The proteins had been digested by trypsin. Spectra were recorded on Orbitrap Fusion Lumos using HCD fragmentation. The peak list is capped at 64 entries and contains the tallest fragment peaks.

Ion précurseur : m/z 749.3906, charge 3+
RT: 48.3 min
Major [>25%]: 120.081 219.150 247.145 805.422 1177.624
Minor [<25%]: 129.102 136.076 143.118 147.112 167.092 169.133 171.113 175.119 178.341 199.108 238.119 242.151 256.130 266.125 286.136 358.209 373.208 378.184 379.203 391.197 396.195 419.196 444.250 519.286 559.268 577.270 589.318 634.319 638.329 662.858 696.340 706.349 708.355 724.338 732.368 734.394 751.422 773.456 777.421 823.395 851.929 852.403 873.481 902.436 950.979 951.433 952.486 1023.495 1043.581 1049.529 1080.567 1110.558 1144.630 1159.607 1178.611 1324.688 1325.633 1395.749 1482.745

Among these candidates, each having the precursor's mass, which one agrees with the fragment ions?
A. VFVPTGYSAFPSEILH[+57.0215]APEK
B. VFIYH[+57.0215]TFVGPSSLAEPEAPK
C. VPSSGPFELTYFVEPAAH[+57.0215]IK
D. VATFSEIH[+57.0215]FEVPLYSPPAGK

Option A, VFVPTGYSAFPSEILH[+57.0215]APEK. Matched ions (b and y): 16 for A, 3 for B, 2 for C and 2 for D.

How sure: fairly high
Fragment assignments: 247.145 [b2] | 1177.624 [y10] | 219.150 [a2] | 120.081 [imm. F] | 171.113 [PT-CO internal] | 638.329 [y5] | 950.979 [y17^2+] | 1324.688 [y11] | 589.318 [y10^2+] | 373.208 [y3] | 1482.745 [y13] | 734.394 [y6-NH3] | 129.102 [y1-H2O] | 199.108 [PT internal] | 1395.749 [y12] | 444.250 [y4] | 136.076 [imm. Y] | 662.858 [y11^2+] | 1080.567 [y9] | 851.929 [y15^2+] | 238.119 [PTG-H2O internal] | 634.319 [y17^3+] | 751.422 [y6] | 147.112 [y1] | 419.196 [PTGY internal] | 266.125 [H[+57.0215]A internal] | 256.130 [PTG internal] | 902.436 [y16^2+] | 1159.607 [y10-H2O]